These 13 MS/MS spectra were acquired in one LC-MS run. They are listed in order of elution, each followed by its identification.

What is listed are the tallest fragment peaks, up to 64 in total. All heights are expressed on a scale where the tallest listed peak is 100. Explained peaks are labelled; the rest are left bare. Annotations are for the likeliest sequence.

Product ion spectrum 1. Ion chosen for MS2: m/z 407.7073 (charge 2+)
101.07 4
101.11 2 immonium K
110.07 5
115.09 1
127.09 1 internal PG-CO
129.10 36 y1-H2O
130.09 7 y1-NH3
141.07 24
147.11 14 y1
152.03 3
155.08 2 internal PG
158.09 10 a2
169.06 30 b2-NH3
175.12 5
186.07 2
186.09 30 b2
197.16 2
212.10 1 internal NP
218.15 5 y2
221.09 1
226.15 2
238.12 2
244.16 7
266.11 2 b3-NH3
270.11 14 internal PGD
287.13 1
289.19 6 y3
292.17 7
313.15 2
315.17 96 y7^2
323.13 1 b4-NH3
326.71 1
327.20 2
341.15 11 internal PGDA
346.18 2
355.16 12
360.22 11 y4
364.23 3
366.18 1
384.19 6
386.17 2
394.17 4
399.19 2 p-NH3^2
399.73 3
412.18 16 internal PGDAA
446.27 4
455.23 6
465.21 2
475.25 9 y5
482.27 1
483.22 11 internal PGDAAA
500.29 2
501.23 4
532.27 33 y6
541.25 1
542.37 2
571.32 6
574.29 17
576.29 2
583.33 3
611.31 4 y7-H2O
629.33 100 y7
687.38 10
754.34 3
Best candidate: ANPGDAAAK
Estimated probability: 99%
Close rivals: none close

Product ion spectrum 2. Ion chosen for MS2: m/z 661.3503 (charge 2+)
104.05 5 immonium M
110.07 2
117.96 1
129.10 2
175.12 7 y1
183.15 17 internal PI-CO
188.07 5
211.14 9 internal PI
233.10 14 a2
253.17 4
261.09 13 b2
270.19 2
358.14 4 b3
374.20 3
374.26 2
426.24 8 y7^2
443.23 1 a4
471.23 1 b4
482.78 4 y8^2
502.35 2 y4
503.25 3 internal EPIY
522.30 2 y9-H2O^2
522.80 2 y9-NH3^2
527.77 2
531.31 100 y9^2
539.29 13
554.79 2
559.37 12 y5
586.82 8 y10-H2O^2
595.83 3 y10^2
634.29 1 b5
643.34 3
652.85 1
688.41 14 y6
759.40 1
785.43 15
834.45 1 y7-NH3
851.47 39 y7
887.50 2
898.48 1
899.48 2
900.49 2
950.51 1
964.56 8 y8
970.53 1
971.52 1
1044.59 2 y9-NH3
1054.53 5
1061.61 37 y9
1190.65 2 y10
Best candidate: MEPIYEGKAKR
Estimated probability: 99%
Close rivals: none close

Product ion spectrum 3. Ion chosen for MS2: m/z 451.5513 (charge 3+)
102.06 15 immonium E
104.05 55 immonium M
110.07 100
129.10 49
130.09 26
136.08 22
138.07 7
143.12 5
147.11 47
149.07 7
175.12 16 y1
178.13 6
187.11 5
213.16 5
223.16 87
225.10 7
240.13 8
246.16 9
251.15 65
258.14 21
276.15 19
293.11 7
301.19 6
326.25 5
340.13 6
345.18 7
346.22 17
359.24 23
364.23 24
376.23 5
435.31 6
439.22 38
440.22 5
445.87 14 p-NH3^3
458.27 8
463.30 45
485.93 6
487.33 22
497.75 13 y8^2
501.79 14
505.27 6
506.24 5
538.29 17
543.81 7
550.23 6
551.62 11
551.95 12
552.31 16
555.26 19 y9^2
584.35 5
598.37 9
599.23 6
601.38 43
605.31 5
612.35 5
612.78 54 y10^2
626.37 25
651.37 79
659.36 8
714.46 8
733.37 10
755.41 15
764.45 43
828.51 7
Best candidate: KDDNMEAFARR
Estimated probability: 90%
Close rivals: none close
Further peaks fit a co-eluting peptide: HILVYEK, charge 2, m/z 451.26; its peaks: y1 at 147.11, b2 at 251.15, y2 at 276.15, b3 at 364.23, y3 at 439.22, b4 at 463.30, y4 at 538.29, b5 at 626.37, y5 at 651.37, b6 at 755.41, y6 at 764.45

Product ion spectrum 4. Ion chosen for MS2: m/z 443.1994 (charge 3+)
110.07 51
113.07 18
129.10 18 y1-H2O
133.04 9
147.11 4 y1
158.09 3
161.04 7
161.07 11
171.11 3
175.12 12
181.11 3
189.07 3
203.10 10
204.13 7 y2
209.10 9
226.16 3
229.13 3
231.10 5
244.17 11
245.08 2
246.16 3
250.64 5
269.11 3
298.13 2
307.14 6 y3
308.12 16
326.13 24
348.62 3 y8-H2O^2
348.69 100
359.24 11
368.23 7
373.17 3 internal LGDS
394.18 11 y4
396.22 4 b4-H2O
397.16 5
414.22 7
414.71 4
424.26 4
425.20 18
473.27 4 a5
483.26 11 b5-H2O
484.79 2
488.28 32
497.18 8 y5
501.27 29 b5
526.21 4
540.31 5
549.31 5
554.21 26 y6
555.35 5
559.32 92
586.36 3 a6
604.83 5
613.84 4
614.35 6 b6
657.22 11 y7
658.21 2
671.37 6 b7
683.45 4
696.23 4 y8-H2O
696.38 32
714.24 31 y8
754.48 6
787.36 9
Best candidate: KLGDSLGCGCSCGK
Estimated probability: 99%
Close rivals: none close

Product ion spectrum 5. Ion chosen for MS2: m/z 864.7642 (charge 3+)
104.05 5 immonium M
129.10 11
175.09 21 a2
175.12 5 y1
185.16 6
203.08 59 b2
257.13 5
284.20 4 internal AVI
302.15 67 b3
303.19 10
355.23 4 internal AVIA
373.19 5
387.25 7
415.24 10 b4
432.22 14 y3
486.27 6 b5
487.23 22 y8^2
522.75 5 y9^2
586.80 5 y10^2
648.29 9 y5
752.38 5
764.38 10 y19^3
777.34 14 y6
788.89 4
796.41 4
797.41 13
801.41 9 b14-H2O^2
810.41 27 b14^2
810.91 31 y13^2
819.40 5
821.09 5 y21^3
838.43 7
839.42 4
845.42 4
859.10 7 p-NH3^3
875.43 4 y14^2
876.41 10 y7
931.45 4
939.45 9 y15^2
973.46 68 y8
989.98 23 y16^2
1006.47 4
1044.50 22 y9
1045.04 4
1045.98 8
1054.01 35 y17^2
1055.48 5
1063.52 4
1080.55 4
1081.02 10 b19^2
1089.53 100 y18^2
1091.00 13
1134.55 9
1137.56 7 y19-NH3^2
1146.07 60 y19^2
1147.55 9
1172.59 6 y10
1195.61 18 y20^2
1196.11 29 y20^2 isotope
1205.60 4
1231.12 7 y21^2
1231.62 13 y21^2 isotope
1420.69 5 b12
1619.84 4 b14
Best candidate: MAVIAQTQERYEKAPVETDEQR
Estimated probability: 99%
Close rivals: none close

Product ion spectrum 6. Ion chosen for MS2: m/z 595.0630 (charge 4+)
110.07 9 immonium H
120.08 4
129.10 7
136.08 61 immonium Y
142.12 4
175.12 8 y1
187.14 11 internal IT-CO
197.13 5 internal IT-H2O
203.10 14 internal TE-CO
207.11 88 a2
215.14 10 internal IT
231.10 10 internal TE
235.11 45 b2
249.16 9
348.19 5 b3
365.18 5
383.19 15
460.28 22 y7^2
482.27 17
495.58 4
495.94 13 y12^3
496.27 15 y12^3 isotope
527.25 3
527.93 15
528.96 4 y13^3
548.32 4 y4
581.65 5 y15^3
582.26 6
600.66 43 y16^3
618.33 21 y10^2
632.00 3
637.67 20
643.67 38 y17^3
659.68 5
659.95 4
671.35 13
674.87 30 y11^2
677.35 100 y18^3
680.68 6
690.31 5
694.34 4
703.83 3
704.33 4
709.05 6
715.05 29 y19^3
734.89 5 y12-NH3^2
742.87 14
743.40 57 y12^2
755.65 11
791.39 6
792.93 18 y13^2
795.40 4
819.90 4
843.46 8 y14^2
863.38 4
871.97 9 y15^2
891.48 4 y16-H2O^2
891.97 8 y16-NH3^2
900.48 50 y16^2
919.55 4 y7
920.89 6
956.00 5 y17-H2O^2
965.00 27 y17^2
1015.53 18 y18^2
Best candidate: AYITEGGTVHLSNDSKRPYLR
Estimated probability: 99%
Close rivals: none close

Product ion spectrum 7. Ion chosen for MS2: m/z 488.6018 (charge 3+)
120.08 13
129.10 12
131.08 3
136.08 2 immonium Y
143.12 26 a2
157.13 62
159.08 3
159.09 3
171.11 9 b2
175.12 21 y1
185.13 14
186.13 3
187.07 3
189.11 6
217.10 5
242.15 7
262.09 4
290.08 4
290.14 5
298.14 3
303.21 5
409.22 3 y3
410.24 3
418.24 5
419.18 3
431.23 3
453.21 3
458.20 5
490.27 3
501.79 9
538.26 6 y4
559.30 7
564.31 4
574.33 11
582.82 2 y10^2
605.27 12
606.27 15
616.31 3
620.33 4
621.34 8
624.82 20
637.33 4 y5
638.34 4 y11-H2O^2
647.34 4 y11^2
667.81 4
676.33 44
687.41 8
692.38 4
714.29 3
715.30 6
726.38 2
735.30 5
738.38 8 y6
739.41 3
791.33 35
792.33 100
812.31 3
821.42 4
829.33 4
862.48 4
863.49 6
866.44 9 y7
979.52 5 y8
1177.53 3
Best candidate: GIEGKIQTVEYAR
Estimated probability: 99%
Close rivals: none close

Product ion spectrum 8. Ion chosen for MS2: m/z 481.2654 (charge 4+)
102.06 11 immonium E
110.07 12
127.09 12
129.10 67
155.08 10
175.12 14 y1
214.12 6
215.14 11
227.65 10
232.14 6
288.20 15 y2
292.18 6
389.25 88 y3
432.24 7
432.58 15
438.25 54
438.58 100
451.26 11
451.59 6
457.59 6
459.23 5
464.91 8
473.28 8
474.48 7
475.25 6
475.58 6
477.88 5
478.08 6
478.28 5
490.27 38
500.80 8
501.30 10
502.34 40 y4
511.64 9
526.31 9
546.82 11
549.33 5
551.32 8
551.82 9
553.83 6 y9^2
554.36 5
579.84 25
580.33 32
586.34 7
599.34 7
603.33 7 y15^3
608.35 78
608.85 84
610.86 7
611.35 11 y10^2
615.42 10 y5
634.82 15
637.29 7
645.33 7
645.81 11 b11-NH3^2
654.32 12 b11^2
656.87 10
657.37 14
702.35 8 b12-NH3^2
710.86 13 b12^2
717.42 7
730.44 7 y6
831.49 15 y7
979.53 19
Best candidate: NNEKSKDFKTDILTIR
Estimated probability: 99%
Close rivals: none close

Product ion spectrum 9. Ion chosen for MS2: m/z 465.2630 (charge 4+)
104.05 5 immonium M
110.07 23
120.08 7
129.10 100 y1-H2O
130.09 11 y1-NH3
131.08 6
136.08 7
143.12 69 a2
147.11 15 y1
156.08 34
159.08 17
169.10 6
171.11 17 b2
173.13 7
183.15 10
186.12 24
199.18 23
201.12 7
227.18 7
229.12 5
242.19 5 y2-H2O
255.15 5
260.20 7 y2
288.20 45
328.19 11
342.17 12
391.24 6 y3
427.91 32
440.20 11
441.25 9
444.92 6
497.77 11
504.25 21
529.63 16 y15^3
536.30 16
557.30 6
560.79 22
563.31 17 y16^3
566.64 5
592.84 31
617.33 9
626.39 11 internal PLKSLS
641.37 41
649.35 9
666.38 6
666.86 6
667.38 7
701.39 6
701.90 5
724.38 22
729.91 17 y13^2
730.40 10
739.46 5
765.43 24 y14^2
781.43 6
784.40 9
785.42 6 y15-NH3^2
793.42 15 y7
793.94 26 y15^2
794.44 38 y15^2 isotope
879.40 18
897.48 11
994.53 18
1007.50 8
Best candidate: AVTGAGNRPLKSLSDMLK
Estimated probability: 99%
Close rivals: none close

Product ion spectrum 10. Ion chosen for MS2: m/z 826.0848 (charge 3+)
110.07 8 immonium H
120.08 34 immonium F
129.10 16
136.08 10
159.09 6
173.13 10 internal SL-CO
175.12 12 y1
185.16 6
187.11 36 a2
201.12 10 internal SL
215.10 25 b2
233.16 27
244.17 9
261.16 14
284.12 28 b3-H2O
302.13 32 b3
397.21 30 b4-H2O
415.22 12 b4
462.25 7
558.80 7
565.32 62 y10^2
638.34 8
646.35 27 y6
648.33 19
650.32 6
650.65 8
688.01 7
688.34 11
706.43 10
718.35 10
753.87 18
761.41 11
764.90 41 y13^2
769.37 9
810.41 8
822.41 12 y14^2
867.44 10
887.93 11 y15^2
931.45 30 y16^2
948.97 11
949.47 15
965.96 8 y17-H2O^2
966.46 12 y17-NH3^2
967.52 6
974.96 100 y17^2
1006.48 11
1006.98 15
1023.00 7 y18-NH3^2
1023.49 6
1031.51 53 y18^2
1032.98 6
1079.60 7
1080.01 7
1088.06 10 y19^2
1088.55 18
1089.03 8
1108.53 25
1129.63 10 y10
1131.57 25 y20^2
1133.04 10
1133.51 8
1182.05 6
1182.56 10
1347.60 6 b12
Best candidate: DVSLLSSMDHFDVRLDSPSLSR
Estimated probability: 90%
Close rivals: none close

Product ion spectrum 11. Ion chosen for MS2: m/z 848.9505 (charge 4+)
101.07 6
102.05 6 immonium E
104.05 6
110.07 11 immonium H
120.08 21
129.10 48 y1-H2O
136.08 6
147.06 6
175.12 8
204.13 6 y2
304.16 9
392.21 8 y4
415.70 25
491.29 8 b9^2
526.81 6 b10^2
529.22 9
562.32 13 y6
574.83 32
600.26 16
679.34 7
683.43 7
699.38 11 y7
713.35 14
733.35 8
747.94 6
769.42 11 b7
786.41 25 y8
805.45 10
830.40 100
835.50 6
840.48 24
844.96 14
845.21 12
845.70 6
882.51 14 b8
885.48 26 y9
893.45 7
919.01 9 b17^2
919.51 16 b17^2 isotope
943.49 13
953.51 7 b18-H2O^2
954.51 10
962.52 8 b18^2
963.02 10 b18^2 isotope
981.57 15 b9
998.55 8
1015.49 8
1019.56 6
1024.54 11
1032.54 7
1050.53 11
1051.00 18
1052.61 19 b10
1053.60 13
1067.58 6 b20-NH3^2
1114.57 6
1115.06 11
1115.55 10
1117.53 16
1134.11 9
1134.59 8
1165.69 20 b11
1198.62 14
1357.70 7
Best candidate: GLEREAILVAIKAEDLDSLNDEIVSHGLSTGK
Estimated probability: 90%
Close rivals: none close

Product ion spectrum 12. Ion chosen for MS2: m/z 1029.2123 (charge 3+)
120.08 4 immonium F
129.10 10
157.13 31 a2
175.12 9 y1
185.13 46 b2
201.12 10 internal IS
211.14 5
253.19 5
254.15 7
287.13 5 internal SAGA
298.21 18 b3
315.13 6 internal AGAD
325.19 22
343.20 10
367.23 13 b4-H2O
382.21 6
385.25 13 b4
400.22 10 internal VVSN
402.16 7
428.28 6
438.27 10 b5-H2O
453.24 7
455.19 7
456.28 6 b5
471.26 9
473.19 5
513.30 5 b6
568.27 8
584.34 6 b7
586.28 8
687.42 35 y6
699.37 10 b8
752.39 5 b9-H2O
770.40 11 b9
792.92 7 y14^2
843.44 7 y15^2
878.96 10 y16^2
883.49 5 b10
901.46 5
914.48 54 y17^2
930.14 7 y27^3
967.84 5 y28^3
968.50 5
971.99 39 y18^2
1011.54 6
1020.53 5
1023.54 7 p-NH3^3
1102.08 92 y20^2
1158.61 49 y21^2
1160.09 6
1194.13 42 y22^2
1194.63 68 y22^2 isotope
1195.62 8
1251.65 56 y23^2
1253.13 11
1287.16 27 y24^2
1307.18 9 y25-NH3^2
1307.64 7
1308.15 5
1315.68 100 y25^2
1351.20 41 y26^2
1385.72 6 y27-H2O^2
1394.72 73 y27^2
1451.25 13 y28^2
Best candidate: ALISAGADALFIDAATGHTTRVMDVVSNLR
Estimated probability: 99%
Close rivals: none close

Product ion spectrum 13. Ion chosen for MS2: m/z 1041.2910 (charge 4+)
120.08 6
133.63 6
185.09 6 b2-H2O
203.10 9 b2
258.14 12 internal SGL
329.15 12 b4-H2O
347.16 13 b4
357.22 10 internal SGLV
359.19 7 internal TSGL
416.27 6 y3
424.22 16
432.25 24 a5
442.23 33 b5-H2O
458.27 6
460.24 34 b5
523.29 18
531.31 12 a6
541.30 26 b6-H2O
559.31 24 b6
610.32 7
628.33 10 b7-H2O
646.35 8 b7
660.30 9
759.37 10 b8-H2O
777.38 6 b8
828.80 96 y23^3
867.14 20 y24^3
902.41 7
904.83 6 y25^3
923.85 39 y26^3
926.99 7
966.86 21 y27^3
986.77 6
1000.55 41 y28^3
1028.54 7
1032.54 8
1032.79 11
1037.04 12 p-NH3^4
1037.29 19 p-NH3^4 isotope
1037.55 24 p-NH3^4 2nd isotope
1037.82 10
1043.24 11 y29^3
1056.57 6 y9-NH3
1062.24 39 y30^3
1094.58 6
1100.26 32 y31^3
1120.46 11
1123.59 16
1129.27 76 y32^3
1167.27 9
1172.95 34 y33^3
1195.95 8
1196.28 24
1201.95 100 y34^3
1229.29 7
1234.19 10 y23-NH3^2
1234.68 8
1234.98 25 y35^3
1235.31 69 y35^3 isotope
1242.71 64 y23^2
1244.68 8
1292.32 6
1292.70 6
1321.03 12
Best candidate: TTSGLVSMSNGQTEGLDPATANLATVIRTAMTRLASEIQR
Estimated probability: 90%
Close rivals: none close

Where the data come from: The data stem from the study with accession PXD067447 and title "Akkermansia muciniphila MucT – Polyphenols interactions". Organism of origin: Akkermansia muciniphila ATCC BAA-835. The sample: strain: MucT (ATCC BAA-835); material: cells; medium: basal medium; treatment: vehicle control; time: 21 h. Proteins were subjected to digestion with trypsin. Instrument: Orbitrap Exploris 480, HCD.